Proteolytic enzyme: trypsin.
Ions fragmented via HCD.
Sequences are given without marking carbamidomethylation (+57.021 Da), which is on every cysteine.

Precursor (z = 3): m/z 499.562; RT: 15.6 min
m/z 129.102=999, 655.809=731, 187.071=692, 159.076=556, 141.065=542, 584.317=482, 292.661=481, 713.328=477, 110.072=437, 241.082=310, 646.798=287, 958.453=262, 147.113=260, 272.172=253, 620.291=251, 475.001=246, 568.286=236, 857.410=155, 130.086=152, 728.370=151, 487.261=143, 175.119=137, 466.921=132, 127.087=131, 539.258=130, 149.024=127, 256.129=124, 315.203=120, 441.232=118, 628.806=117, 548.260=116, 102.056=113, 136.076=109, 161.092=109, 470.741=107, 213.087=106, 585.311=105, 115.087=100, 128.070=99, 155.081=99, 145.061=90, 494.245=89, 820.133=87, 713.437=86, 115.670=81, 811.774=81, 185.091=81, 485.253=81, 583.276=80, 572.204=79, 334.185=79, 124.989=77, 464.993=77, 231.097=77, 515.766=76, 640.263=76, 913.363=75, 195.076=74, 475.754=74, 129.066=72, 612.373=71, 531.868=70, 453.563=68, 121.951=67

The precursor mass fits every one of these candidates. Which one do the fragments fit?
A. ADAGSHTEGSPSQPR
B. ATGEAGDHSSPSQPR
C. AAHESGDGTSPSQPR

Candidate A: ADAGSHTEGSPSQPR. Compare the matched b and y ions: 15 for A, 7 for B and 7 for C.

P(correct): 0.99
Peak identities: imm(E) 102.06, imm(H) 110.07, internal-AG 129.07, internal-GS 145.06, a(2)+ 159.08, y(1)+ 175.12, internal-SP 185.09, b(2)+ 187.07, internal-TE-H2O 213.09, internal-TE 231.10, y(2)+ 272.17, y(5)++ 292.66, y(4)+ 487.26, y(10)-H2O++ 539.26, y(10)++ 548.26, y(11)-NH3++ 583.28, y(5)+ 584.32, y(12)++ 620.29, b(7)+ 640.26, y(13)-H2O++ 646.80, y(13)++ 655.81, y(14)++ 713.33, y(7)+ 728.37, y(8)+ 857.41, b(10)+ 913.36, y(9)+ 958.45